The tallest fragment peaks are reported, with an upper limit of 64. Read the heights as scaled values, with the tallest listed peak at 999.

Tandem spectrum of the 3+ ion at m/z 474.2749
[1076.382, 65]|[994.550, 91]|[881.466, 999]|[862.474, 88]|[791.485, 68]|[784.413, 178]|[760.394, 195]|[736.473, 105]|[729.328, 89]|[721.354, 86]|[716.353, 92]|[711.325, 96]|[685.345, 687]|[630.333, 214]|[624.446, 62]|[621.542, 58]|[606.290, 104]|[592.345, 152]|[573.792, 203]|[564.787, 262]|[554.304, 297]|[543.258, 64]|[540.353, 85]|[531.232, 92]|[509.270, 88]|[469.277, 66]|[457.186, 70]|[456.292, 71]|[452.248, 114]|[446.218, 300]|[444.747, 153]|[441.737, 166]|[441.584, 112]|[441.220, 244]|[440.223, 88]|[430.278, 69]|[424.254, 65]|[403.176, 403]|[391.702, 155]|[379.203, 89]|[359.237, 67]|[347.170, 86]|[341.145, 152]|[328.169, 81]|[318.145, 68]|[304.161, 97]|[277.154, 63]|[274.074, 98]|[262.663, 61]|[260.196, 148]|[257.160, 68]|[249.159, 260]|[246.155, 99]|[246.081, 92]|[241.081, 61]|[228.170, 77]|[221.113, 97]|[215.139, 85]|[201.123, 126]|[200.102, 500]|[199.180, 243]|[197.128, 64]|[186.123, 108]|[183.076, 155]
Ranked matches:
#1 VKAQIPVMIHER [99%]
Calculated mass: 1419.8020 Da | Explained intensity: 32% | Bond coverage: 8 of 11 | From protein: ABC1 atypical kinase-like domain-containing protein (CTHT_0067700, G0SGV4) | Taxon: Chaetomium thermophilum | Residues the ladder does not order: V1-K2, A3-Q4, E11-R12
Labelled peaks: y3^2+ at 221.113 | b2 at 228.170 | y2 at 304.161 | int PVM at 328.169 | y3 at 441.220 | b5 at 540.353 | y4 at 554.304 | y5 at 685.345 | b7 at 736.473 | y6 at 784.413 | y7 at 881.466 | y8 at 994.550

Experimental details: This sample is of Thermochaetoides thermophila origin. Experimental condition: material: purified mitochondrial complex I. Digestion of the proteins employed trypsin. Tandem mass spectra were obtained on Orbitrap Fusion Lumos by means of HCD fragmentation.